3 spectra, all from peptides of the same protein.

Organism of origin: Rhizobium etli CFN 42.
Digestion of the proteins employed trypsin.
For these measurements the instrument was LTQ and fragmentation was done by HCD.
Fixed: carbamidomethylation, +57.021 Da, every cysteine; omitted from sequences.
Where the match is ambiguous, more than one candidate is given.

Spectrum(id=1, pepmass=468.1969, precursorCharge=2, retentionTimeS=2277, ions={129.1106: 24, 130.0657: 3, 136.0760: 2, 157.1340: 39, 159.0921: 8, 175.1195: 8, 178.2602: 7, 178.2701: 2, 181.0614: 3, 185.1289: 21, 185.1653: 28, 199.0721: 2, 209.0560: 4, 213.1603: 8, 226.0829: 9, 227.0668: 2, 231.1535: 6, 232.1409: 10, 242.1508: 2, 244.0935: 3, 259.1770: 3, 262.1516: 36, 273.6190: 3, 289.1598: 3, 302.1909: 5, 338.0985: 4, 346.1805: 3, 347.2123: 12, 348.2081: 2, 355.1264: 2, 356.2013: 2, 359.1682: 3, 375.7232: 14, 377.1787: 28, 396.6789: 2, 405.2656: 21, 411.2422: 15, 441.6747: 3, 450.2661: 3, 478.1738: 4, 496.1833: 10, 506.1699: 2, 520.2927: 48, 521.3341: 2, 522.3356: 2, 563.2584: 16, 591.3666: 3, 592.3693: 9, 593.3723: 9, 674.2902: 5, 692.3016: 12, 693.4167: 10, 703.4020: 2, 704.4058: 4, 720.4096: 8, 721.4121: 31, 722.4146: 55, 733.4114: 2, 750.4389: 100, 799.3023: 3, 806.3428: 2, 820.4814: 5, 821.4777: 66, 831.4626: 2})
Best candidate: ENEWDSR
Est. probability: 0.99
Ion assignments: 175.1195 y1 | 262.1516 y2 | 377.1787 y3 | 563.2584 y4 | 692.3016 y5 | 806.3428 y6 | 244.0935 b2 | 359.1682 y3-H2O | 273.6190 y4-NH3++ | 674.2902 y5-H2O | 226.0829 b2-H2O | 227.0668 b2-NH3 | 355.1264 b3-H2O | 159.0921 Imm-W

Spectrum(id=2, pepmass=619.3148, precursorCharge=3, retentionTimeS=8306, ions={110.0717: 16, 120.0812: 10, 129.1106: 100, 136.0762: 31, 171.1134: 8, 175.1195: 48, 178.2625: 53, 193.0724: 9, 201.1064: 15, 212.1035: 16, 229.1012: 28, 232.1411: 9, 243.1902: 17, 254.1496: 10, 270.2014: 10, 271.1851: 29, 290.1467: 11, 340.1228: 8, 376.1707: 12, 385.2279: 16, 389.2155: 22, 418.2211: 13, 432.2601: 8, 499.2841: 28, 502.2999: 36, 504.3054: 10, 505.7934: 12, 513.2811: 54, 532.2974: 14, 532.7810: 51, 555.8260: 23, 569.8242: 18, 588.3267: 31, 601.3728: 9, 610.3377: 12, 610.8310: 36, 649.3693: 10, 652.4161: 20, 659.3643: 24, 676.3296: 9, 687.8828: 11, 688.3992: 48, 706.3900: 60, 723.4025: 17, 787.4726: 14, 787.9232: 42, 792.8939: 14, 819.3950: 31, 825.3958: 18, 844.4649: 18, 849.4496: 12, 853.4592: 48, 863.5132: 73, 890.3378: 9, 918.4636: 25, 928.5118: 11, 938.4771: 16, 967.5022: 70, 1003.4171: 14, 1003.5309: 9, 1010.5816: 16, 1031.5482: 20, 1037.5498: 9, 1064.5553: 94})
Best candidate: GTIMADHVIVCAGLWGR
Est. probability: 0.99
Ion assignments: 175.1195 y1 | 232.1411 y2 | 418.2211 y3 | 588.3267 y5 | 659.3643 y6 | 819.3950 y7 | 918.4636 y8 | 1031.5482 y9 | 792.8939 y14++ | 825.3958 b8 | 938.4771 b9 | 1037.5498 b10 | 254.1496 b3-H2O | 110.0717 Imm-H

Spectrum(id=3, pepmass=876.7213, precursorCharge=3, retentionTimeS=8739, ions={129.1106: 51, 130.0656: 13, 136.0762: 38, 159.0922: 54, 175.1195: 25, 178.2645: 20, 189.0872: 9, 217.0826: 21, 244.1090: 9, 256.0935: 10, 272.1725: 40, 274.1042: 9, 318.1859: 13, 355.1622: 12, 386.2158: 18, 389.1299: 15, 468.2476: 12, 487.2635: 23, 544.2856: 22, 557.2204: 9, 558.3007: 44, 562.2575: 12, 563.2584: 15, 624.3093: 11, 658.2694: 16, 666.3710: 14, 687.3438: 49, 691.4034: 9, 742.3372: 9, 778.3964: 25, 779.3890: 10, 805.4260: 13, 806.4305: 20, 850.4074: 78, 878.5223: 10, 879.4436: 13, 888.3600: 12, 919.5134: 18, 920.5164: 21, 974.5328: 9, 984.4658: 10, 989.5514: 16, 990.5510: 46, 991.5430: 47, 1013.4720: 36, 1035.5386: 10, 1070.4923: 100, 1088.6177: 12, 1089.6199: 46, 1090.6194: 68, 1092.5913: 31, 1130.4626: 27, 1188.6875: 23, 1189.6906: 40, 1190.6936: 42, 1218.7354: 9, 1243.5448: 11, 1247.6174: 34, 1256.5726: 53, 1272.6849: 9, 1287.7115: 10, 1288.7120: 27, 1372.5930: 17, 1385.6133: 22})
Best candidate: DTGDPATTEGGQIEWGYYEATNPR
Est. probability: 0.99
Ion assignments: 175.1195 y1 | 272.1725 y2 | 386.2158 y3 | 487.2635 y4 | 558.3007 y5 | 687.3438 y6 | 850.4074 y7 | 1013.4720 y8 | 1070.4923 y9 | 1256.5726 y10 | 1385.6133 y11 | 217.0826 b2 | 274.1042 b3 | 389.1299 b4 | 557.2204 b6 | 658.2694 b7 | 888.3600 b9 | 1130.4626 b12 | 1243.5448 b13 | 1372.5930 b14 | 256.0935 b3-H2O | 189.0872 a2 | 244.1090 internal WG | 136.0762 Imm-Y | 159.0922 Imm-W

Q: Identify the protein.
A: Sarcosine dehydrogenase protein (RHE_PE00084, Q2K078).

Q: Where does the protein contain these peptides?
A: GTIMADHVIVCAGLWGR (196-212), DTGDPATTEGGQIEWGYYEATNPR (263-286), ENEWDSR (484-490).

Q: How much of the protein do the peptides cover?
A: Together they cover 48 out of 853 residues (6%).